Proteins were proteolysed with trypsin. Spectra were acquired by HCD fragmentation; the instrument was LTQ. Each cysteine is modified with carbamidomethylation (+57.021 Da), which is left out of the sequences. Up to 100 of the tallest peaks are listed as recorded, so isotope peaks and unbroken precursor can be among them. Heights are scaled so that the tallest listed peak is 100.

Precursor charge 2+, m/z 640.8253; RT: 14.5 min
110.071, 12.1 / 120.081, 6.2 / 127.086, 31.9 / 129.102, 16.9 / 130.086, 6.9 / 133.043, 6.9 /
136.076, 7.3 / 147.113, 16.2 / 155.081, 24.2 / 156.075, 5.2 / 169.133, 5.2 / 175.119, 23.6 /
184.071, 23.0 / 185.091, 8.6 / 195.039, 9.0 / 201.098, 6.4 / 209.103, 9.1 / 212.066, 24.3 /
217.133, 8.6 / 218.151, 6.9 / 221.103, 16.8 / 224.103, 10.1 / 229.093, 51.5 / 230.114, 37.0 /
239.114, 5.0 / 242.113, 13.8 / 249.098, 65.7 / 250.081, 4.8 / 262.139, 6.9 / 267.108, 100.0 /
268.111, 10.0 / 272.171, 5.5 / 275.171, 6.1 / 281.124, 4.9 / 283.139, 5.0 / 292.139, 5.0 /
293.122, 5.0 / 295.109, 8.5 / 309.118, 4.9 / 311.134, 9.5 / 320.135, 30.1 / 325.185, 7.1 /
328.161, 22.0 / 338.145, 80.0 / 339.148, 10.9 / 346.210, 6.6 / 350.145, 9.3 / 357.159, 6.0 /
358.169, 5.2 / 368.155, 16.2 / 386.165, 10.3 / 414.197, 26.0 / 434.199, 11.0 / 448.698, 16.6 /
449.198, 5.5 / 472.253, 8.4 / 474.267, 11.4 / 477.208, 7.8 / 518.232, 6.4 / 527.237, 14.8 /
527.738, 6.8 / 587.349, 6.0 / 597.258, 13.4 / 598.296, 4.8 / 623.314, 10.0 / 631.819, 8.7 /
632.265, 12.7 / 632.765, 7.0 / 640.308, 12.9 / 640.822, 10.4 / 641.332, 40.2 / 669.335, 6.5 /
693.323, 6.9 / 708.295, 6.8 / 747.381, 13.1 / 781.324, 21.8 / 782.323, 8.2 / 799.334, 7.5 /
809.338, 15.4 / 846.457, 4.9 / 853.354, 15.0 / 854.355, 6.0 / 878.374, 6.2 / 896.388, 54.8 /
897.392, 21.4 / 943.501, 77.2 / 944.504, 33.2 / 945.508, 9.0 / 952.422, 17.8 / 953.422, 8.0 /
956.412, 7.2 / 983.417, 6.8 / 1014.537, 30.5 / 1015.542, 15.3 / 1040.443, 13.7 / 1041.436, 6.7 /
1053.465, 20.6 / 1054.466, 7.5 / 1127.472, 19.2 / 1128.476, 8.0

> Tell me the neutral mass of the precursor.
The neutral mass is 1279.636 Da, from (m/z − 1.00728) × 2.

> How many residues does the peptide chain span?
It has 13 residues.

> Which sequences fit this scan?
EHAPVCLGAAGAK (very strong)

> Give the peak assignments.
- 110.07: imm. H
- 129.10: y1-H2O
- 130.09: y1-NH3
- 133.04: imm. C(cam)
- 147.11: y1
- 218.15: y2
- 239.11: a2
- 249.10: b2-H2O
- 267.11: b2
- 268.11: b2 13C
- 275.17: y3
- 320.14: b3-H2O
- 338.15: b3
- 339.15: b3 13C
- 346.21: y4
- 357.16: int(PVC)
- 472.25: y10++
- 474.27: y6
- 587.35: y7
- 598.30: int(PVCLGA)
- 631.82: parent-H2O++
- 640.82: parent++
- 747.38: y8
- 846.46: y9
- 943.50: y10
- 944.50: y10 13C
- 945.51: y10 13C2
- 1014.54: y11
- 1015.54: y11 13C

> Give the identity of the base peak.
The annotation at m/z 267.108 is b2, which stands for the first 2 residues (EH), charge 1+.

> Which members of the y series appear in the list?
y1, y2, y3, y4, y6, y7, y8, y9, y10 and y11.

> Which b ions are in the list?
b2 and b3.